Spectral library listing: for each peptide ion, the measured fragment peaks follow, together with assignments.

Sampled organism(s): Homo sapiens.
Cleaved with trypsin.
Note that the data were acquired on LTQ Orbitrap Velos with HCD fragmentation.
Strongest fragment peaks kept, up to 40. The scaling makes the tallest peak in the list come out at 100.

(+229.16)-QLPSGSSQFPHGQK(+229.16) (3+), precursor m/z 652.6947
101.071;11.5 [immonium Q] 110.071;55.1 [immonium H] 120.081;19.8 [immonium F] 175.119;6.2 176.160;4.8
188.160;8.5 230.170;67.1 [intact tag] 235.119;7.1 [internal PH] 248.181;10.8 330.234;5.8 [a1]
349.711;8.5 [y4^2+] 354.703;5.7 358.229;22.2 [b1] 376.276;25.4 [y1] 416.234;6.5
429.088;8.6 433.297;15.0 443.318;5.3 [a2] 444.587;11.8 444.791;8.5
445.120;100.0 445.211;6.4 445.264;4.8 445.788;7.9 471.313;25.3 [b2]
481.817;4.8 487.308;9.7 [y2-NH3] 504.334;10.9 [y2] 531.261;7.5 556.328;5.3
561.356;30.3 [y3] 570.357;8.5 574.340;14.8 602.298;5.1 698.414;8.8 [y4]
712.419;4.4 [b5] 775.450;5.3 795.467;11.3 [y5] 799.451;7.2 [b6] 1014.541;5.6 [b8]
Chance of being right: 0.99

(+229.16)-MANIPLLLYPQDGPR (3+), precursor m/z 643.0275
101.071;10.2 [immonium Q] 110.071;33.8 120.081;23.3 136.076;28.7 [immonium Y] 175.119;15.4 [y1]
183.149;13.4 [internal IP-CO] 207.113;8.2 211.144;13.3 [internal IP] 226.119;5.6 [internal PQ] 230.170;25.2 [intact tag]
255.145;7.3 [y2-NH3] 312.167;8.8 [y3-NH3] 329.193;64.5 [y3] 341.146;6.6 [internal PQD] 361.211;11.8 [b1]
376.276;13.8 390.210;7.1 432.248;19.0 [b2] 444.265;5.8 445.120;24.5
493.297;5.9 505.318;17.5 518.296;14.0 [a3] 521.292;7.8 531.298;9.4
546.291;100.0 [b3] 580.329;5.9 608.324;14.6 618.402;12.2 631.380;28.4 [a4]
652.305;6.2 [y6-NH3] 659.375;87.3 [b4] 669.331;32.7 [y6] 746.388;7.4 815.409;7.0
832.394;16.1 [y7] 833.422;7.9 841.517;6.1 [a6] 869.511;23.3 [b6] 945.479;9.9 [y8]
Chance of being right: 0.99

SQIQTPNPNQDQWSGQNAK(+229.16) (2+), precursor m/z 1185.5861
101.071;9.0 [immonium Q] 105.066;15.6 167.082;7.2 181.061;8.3 184.108;13.3 [internal PN-CO]
195.076;8.8 199.071;5.5 [b2-NH3] 212.103;42.0 [internal PN] 213.087;7.8 216.098;100.0 [b2]
229.130;5.2 230.114;10.8 [internal QT] 230.170;36.0 [intact tag] 242.150;11.4 [internal QI] 329.182;18.2 [b3]
340.162;9.0 [internal PNQ] 343.197;6.2 [internal IQT] 376.276;27.0 [y1] 406.172;7.3 423.199;5.2 [internal PNPN]
438.161;5.1 444.508;5.1 444.966;7.4 445.120;67.7 445.240;7.5
445.299;5.5 447.313;19.3 [y2] 455.189;16.3 [internal PNQD] 561.356;18.5 [y3] 583.247;5.2 [internal PNQDQ]
583.999;6.9 672.388;5.7 [y4-NH3] 689.414;5.7 [y4] 746.436;29.5 [y5] 833.467;41.5 [y6]
1019.546;16.2 [y7] 1130.578;7.2 [y8-NH3] 1147.605;11.3 [y8] 1262.634;6.2 [y9] 1927.645;5.1
Chance of being right: 0.99